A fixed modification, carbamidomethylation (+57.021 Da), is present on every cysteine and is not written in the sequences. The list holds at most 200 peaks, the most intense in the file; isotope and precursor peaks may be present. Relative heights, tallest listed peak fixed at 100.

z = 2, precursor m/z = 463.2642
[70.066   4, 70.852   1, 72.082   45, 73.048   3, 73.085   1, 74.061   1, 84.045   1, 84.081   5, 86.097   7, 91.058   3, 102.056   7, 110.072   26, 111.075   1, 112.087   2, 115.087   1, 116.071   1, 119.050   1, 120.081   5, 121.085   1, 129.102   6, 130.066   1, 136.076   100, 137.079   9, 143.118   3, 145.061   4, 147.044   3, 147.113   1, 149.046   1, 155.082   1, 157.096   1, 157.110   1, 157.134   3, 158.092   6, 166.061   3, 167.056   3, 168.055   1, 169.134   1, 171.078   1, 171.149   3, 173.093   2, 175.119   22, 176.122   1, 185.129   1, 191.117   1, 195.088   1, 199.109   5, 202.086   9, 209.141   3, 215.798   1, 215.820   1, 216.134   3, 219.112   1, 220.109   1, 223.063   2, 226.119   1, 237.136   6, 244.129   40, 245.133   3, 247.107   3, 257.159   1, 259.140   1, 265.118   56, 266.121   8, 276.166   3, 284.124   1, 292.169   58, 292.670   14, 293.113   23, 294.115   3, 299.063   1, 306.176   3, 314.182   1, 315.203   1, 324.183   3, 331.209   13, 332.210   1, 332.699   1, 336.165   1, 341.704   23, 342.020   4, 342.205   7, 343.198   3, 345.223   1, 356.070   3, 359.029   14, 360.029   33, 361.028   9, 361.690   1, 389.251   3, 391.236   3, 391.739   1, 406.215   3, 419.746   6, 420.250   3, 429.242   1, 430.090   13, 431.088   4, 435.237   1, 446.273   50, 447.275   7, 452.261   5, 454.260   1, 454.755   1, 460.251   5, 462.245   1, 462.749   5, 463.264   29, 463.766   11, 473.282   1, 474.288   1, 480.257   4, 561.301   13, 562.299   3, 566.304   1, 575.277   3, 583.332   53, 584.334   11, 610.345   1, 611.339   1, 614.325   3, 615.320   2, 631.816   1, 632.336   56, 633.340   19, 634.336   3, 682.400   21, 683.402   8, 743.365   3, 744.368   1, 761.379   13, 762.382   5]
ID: SGVVHGLTR, very high, 99%
Mods: none; Bond coverage: 8 of 8; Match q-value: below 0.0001; Protein match: Threonine--tRNA ligase (thrS, Q0RFD7); Location: 420-428; Stretches of unproven order: none
Marked peaks: y1 +R at 175.119; y2 +T at 276.166; y3 +L at 389.251; y4 +G at 446.273; y5 +H at 583.332; y5++ at 292.169; y6 +V at 682.400; y6++ at 341.704; y7++ +V at 391.236; y8++ +G at 419.746; b2 +SG at 145.061; b3 +V at 244.129; b4 +V at 343.198; b5 +H at 480.257; y1-H2O at 157.110; y1-NH3 at 158.092; y2-NH3 at 259.140; y4-NH3 at 429.242; y5-NH3 at 566.304; y6-H2O++ at 332.699; b3-H2O at 226.119; a3 at 216.134; a4 at 315.203; a5 at 452.261; parent-H2O++ at 454.260; parent-NH3++ at 454.755; parent++ at 463.264; internal-GV-CO at 129.102; internal-GV at 157.096; internal-HG at 195.088; internal-VH-CO at 209.141; internal-VH at 237.136; immonium V at 72.082; immonium T at 74.061; immonium L/I at 86.097; immonium H at 110.072; immonium R-NH3 at 112.087; immonium V iso1 at 73.085; immonium H iso1 at 111.075; y1 iso1 at 176.122; b3 iso1 at 245.133; y5++ iso1 at 292.670; y6++ iso1 at 342.205; y7++ iso1 at 391.739; y8++ iso1 at 420.250; y4 iso1 at 447.275; parent++ iso1 at 463.766; y5 iso1 at 584.334; y6 iso1 at 683.402
Probably co-isolated: YEATEGVR, charge 2, m/z 462.72; its peaks: b2 at 293.113; y3 at 331.209; y4 at 460.251; y5 at 561.301; y6 at 632.336; y7 at 761.379

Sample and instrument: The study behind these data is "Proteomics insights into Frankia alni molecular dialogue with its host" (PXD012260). The sample was taken from Frankia alni ACN14a. The digestion used trypsin. What were the spectra measured on? Q Exactive.